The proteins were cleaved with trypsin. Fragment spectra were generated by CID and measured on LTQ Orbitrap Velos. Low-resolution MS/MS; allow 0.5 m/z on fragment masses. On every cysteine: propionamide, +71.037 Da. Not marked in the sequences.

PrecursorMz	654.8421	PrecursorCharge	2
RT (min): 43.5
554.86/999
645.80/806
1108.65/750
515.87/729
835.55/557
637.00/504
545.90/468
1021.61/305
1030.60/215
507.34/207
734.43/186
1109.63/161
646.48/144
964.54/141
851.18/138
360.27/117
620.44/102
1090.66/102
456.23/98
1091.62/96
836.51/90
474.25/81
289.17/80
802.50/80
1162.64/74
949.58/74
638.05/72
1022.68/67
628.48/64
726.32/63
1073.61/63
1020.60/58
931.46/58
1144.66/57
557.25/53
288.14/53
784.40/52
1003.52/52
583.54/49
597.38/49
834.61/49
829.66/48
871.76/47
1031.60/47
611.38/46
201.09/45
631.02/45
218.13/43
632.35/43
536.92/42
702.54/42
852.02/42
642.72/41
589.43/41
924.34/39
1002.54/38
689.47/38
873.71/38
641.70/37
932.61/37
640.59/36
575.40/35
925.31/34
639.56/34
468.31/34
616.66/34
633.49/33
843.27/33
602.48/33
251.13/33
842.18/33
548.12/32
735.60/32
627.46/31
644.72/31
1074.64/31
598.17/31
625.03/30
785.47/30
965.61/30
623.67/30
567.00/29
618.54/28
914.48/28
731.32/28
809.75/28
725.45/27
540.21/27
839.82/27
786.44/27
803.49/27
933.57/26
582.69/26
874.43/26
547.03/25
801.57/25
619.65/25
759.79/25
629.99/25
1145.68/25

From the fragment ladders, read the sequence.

A neutral mass of 1307.670 Da follows from the precursor at m/z 654.8421 with charge 2+.

y ions: C-terminus first, starting mass water plus a proton (19.018):
y2 218.13: +199.11 = possibly A + K/Q
y3 289.17: +71.04 = A
y4 360.27: +71.10 = A
y5 507.34: +147.07 = F
y6 620.44: +113.10 = L/I
y7 734.43: +113.99 = N
y8 835.55: +101.12 = T
y9 964.54: +128.99 = E
y10 1021.61: +57.07 = G
y11 1108.65: +87.04 = S
From the end of the y ladder to the whole peptide (MH+): 200.03 = possibly A + E, or L/I + S, or T + V

b series, reading in from the N-terminus, initial value a proton (1.007):
b 288.14: +287.13 = possibly C(+71.04) + L/I, or M + R, or T + W
b 474.25: +186.11 = possibly W, or A + D, or E + G, or S + V
b 575.40: +101.15 = T
b 689.47: +114.07 = N
b 802.50: +113.03 = L/I
b 949.58: +147.08 = F
b 1020.60: +71.02 = A
b 1162.64: +142.04 = maybe A + A
From the last b ion to the whole peptide (MH+, less water): 128.03 = K/Q

Between the cleavages of b 1162.64 and y 218.13, by the precursor mass: 71.09 = A

The steps fix [gap 200.03]SGETNLFAAA(K/Q), where a mass stands for residues that they leave open. L stands for leucine or isoleucine, which have the same mass.

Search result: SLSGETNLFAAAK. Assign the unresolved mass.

SL accounts for the 200.03 gap (calc. 200.116).
The peptide's calculated mass is 1307.672 Da.

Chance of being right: 99%
Matched peaks: 218.13 -> y2; 289.17 -> y3; 360.27 -> y4; 507.34 -> y5; 620.44 -> y6; 734.43 -> y7; 835.55 -> y8; 964.54 -> y9; 1021.61 -> y10; 1108.65 -> y11; 554.86 -> y11++; 288.14 -> b3; 474.25 -> b5; 575.40 -> b6; 689.47 -> b7; 802.50 -> b8; 949.58 -> b9; 1020.60 -> b10; 1162.64 -> b12; 1090.66 -> y11-H2O; 545.90 -> y11-H2O++; 456.23 -> b5-H2O; 557.25 -> b6-H2O; 784.40 -> b8-H2O; 931.46 -> b9-H2O; 1002.54 -> b10-H2O; 1073.61 -> b11-H2O; 1144.66 -> b12-H2O; 645.80 -> precursor-H2O++; 735.60 -> y7 isotope; 803.49 -> b8 isotope; 836.51 -> y8 isotope; 932.61 -> b9-H2O isotope; 965.61 -> y9 isotope; 1022.68 -> y10 isotope; 1109.63 -> y11 isotope